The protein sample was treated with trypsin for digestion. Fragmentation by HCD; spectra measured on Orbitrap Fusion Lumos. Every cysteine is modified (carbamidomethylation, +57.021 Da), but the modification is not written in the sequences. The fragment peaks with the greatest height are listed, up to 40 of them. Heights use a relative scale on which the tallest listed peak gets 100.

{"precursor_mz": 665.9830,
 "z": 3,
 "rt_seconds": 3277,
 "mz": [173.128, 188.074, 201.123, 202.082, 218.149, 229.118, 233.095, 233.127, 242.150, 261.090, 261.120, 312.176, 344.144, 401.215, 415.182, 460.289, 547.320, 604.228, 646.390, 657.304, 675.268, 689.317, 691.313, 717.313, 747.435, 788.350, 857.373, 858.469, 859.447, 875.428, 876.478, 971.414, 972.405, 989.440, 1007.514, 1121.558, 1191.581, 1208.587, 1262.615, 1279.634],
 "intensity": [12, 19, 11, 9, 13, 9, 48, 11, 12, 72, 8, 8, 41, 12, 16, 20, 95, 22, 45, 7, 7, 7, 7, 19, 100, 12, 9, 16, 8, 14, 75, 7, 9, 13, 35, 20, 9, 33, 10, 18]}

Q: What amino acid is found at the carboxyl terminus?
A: Lysine (K)

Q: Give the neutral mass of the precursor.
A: 1994.927 Da, where the mass equals 3 times (m/z − 1.00728).

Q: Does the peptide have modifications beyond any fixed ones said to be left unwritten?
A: Yes, modified as follows: a diglycine remnant of ubiquitin on K15.

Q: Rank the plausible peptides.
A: MEIDDLASNMETVSK(gg)AK
Confidence: confident

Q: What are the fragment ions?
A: 201.123 -> y2-NH3; 202.082 -> SN internal; 218.149 -> y2; 229.118 -> ID internal; 233.095 -> a2; 261.090 -> b2; 344.144 -> IDD internal; 401.215 -> SK(gg)A internal; 415.182 -> DDLA internal; 460.289 -> y3; 547.320 -> y4; 604.228 -> b5; 646.390 -> y5; 689.317 -> a6; 717.313 -> b6; 747.435 -> y6; 788.350 -> b7; 857.373 -> b8-H2O; 858.469 -> y7-H2O; 859.447 -> y7-NH3; 876.478 -> y7; 971.414 -> b9-H2O; 972.405 -> b9-NH3; 989.440 -> b9; 1007.514 -> y8; 1121.558 -> y9; 1191.581 -> y10-NH3; 1208.587 -> y10; 1262.615 -> y11-NH3; 1279.634 -> y11

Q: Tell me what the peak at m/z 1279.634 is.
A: You are looking at y11 at m/z 1279.634, which corresponds to the last 11 residues (ASNMETVSKAK), charge 1+.

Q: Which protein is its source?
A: Myosin-4 (Myh4, Q5SX39), residues 1230 to 1246.

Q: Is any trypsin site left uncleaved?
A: None.